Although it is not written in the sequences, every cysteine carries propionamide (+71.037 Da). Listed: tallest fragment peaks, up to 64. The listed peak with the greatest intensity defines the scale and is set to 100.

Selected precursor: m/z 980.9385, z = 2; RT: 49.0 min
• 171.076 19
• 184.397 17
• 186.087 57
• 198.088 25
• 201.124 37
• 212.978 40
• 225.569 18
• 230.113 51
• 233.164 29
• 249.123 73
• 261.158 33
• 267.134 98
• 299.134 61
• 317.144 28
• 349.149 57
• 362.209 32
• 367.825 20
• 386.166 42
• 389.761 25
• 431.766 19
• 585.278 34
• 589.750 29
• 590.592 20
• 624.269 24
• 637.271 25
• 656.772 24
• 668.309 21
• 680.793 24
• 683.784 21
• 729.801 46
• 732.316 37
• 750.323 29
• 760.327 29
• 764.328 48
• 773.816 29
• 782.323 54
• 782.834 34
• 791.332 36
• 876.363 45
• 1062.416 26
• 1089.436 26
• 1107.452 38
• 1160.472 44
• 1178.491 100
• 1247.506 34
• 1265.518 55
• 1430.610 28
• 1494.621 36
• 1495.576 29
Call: GQYVHM[+15.9949]GSSGSASTQSLFT (almost certain)
Modifications: oxidation on M6
Chemical formula: C82H125N23O31S
Monoisotopic mass: 1959.8633 Da
Mass error: -0.4 ppm
Intensity explained: 66%
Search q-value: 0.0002
Observed mass: 1959.862 Da
Specificity: one end was not made by the enzyme
Residues the ladder does not order: G1-Q2, V4-H5, G7-S8, S9-S11, F18-T19
Ion assignments: 1178.491 = b12 | 267.134 = y2 | 249.123 = y2-H2O | 299.134 = STQ-H2O internal | 186.087 = b2 | 349.149 = b3 | 1265.518 = b13 | 782.323 = b16-H2O²⁺ | 230.113 = TQ internal | 876.363 = b8 | 1160.472 = b12-H2O | 1107.452 = b11 | 201.124 = SL internal | 732.316 = b6 | 791.332 = b16²⁺ | 1494.621 = b15 | 585.278 = b5 | 1247.506 = b13-H2O | 261.158 = LF internal | 362.209 = y3-H2O | 233.164 = LF-CO internal | 589.750 = b12²⁺ | 317.144 = STQ internal | 1089.436 = b11-H2O | 624.269 = b13-H2O²⁺ | 668.309 = b6-CH4SO | 683.784 = b14²⁺

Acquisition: Organism of origin: Bos taurus. The sample: strain: German Holstein; material: kidney cortex and medulla; medium: total mixed ration, 15% crude protein. The sample was digested using trypsin. The instrument used was Q Exactive HF.